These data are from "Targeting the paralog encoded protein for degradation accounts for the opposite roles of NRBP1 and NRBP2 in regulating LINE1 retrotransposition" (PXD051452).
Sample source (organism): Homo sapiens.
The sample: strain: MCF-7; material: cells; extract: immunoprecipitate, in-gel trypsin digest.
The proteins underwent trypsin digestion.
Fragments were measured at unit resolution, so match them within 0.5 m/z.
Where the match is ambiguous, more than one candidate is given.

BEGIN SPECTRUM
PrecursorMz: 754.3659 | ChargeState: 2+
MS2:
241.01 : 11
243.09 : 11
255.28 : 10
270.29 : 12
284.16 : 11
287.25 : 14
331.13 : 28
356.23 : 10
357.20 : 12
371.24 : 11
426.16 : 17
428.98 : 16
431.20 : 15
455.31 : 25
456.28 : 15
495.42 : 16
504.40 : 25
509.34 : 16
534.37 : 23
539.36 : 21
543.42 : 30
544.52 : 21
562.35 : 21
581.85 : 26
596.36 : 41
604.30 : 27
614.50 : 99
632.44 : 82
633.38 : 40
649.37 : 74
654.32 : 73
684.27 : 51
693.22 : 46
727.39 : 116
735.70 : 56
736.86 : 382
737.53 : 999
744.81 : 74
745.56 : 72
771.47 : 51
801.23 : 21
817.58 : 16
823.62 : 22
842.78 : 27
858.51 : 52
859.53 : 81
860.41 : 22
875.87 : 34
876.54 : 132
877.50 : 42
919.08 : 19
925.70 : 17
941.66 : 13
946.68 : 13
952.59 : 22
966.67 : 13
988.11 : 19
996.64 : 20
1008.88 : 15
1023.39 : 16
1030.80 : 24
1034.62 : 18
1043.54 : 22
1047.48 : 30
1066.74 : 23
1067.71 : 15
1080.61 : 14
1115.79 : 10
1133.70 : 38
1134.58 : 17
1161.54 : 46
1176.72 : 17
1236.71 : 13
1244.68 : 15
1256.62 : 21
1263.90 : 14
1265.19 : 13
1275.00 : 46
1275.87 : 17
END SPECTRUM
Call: SDATSGILNSTNIQS
ID confidence: confident, 99%
Theoretical neutral mass: 1506.7162 Da; Bond coverage: 6 of 14; Stretches of unproven order: S1-T4, S5-I7, L8-N9, I13-S15
Matched peaks: 562.35 = y_5; 614.50 = b_7-H2O; 632.44 = b_7; 633.38 = b_7 iso1; 649.37 = y_6; 727.39 = b_8-H2O; 858.51 = y_8-H2O; 859.53 = b_9; 860.41 = b_9 iso1; 876.54 = y_8; 877.50 = y_8 iso1; 1047.48 = b_11; 1133.70 = y_11; 1134.58 = y_11 iso1; 1161.54 = b_12; 1256.62 = b_13-H2O